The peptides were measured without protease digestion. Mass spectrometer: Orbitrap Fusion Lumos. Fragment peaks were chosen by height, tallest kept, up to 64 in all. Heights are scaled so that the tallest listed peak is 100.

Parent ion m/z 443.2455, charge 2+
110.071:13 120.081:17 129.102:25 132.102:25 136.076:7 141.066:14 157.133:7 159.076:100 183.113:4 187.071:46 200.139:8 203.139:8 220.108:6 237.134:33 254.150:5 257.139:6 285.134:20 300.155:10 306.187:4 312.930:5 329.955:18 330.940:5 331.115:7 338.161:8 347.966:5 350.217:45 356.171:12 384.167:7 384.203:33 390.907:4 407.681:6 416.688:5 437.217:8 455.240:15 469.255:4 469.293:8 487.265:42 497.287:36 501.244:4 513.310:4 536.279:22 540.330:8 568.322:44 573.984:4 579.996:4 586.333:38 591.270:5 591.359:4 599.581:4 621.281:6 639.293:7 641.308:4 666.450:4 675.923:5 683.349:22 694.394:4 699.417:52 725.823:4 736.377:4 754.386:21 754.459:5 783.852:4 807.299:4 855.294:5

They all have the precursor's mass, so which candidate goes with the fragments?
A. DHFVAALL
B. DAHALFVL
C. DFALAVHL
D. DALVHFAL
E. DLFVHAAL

DALVHFAL, labeled D.

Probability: 99%
Fragment assignments: 110.071 imm H | 120.081 imm F | 132.102 y1 | 159.076 a2 | 187.071 b2 | 203.139 y2 | 237.134 int(VH) | 257.139 int(HF-CO) | 285.134 int(HF) | 300.155 b3 | 350.217 int(LVH) | 356.171 int(HFA) | 384.203 int(VHF) | 455.240 int(VHFA) | 469.255 y4-H2O | 487.265 y4 | 497.287 int(LVHF) | 536.279 b5 | 586.333 y5 | 683.349 b6 | 699.417 y6 | 736.377 b7-H2O | 754.386 b7